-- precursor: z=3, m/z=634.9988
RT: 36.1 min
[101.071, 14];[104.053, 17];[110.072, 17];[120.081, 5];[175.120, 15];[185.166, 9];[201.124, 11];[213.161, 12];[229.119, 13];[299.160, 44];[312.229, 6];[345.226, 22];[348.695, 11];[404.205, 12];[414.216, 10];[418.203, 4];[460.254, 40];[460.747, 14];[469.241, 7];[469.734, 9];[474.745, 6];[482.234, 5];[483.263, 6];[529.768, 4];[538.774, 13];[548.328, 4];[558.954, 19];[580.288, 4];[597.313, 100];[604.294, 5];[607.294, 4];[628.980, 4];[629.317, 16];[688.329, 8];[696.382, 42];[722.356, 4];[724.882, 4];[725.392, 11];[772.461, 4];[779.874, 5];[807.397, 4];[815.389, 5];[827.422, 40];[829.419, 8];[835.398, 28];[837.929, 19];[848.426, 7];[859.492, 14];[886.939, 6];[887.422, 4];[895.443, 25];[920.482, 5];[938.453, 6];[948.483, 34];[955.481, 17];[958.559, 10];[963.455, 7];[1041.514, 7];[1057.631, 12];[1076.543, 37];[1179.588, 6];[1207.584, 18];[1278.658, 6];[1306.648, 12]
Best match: LDSTRDFLQMVHDAVR
Probability: 90%
Modifications: none; Formula: C81H131N25O26S; Mass error: +17.2 ppm; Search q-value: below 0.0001; Source protein: 2-amino-3,7-dideoxy-D-threo-hept-6-ulosonate synthase (DVU_0460, Q72EV8); Residues: 206-221; Precursor neutral mass: 1901.975 Da; Order not shown by the fragments: S3-D6
Peak identities: 101.071 (Imm-Q) | 104.053 (Imm-M) | 110.072 (Imm-H) | 120.081 (Imm-F) | 175.120 (y1) | 201.124 (a2) | 229.119 (b2) | 299.160 (y5(2+)) | 345.226 (y3) | 348.695 (y6(2+)) | 414.216 (y7(2+)) | 418.203 (b7(2+)) | 460.254 (y4) | 469.241 (y8-H2O(2+)) | 469.734 (y8-NH3(2+)) | 474.745 (b8(2+)) | 529.768 (b9-H2O(2+)) | 538.774 (b9(2+)) | 558.954 (y14(3+)) | 580.288 (y5-NH3) | 597.313 (y5) | 604.294 (b10(2+)) | 629.317 (precursor-NH3(3+)) | 688.329 (b6) | 696.382 (y6) | 722.356 (b12(2+)) | 779.874 (b13(2+)) | 815.389 (b14(2+)) | 827.422 (y7) | 829.419 (y14-NH3(2+)) | 835.398 (b7) | 837.929 (y14(2+)) | 895.443 (y15(2+)) | 920.482 (a8) | 938.453 (y8-NH3) | 948.483 (b8) | 955.481 (y8) | 1076.543 (b9) | 1179.588 (a10) | 1207.584 (b10) | 1278.658 (a11) | 1306.648 (b11)
Probably co-isolated: IVVVSAIDNLVK (2+), giving 213.161 (b2) | 312.229 (b3) | 772.461 (y7) | 859.492 (y8) | 958.559 (y9) | 1057.631 (y10)

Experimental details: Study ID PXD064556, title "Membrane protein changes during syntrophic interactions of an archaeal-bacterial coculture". The study covers Nitratidesulfovibrio vulgaris str. Hildenborough and Methanococcus maripaludis S2. Sample details: material: whole cells; medium: CCMA medium, anaerobic, 37 °C; time: stationary phase. Cleaved with trypsin. The fragmentation method was HCD, and the measurements were made on Orbitrap Exploris 480.